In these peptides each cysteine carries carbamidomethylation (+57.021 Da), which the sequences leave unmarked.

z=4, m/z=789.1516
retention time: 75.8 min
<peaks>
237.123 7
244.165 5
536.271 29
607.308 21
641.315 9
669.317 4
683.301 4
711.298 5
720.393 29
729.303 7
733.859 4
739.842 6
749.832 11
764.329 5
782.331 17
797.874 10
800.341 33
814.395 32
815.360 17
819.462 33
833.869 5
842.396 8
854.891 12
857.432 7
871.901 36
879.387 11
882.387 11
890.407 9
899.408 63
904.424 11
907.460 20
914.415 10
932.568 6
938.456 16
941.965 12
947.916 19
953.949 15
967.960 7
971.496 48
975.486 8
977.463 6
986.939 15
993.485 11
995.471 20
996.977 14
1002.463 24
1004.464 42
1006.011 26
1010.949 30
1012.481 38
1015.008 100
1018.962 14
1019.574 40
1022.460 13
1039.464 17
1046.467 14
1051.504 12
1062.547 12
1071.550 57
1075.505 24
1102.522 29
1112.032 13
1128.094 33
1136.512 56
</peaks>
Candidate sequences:
1. DPQSAETAVLLSGATIVDQSISIVLAPEYK with a calcium ion in place of two protons (+37.947 Da) (unlocalised) - toss-up
Peak annotations:
<peaks>
237.123 7 none
244.165 5 none
536.271 29 y4
607.308 21 y5
641.315 9 none
669.317 4 none
683.301 4 none
711.298 5 b7-H2O
720.393 29 y6
729.303 7 b7
733.859 4 none
739.842 6 none
749.832 11 none
764.329 5 none
782.331 17 b8-H2O
797.874 10 none
800.341 33 b8
814.395 32 none
815.360 17 none
819.462 33 y7
833.869 5 none
842.396 8 none
854.891 12 none
857.432 7 none
871.901 36 none
879.387 11 none
882.387 11 b9-NH3
890.407 9 none
899.408 63 b9
904.424 11 none
907.460 20 y16²⁺
914.415 10 none
932.568 6 none
938.456 16 none
941.965 12 none
947.916 19 none
953.949 15 none
967.960 7 none
971.496 48 y18²⁺
975.486 8 none
977.463 6 none
986.939 15 none
993.485 11 none
995.471 20 b10-NH3
996.977 14 none
1002.463 24 none
1004.464 42 none
1006.011 26 y19-H2O²⁺
1010.949 30 none
1012.481 38 none
1015.008 100 y19²⁺
1018.962 14 none
1019.574 40 y9
1022.460 13 none
1039.464 17 none
1046.467 14 none
1051.504 12 none
1062.547 12 y20-H2O²⁺
1071.550 57 y20²⁺
1075.505 24 none
1102.522 29 none
1112.032 13 none
1128.094 33 y21²⁺
1136.512 56 none
</peaks>

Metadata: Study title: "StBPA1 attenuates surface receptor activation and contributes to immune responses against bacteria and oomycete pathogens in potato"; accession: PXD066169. The sample was sourced from Solanum tuberosum. The study examines how the potato immune regulator StBPA1 controls pattern-recognition receptor signalling and resistance to bacterial wilt and late blight. This run is an in vitro kinase assay in which recombinant GST-StBPA was incubated with the MBP-StBAK1 kinase domain, and phosphorylation sites on StBPA were mapped by LC-MS/MS. Experimental condition: material: recombinant protein (GST-StBPA) in vitro kinase reaction; treatment: MBP-StBAK1 kinase domain. The peptides result from digestion with trypsin. Data acquired on Q Exactive.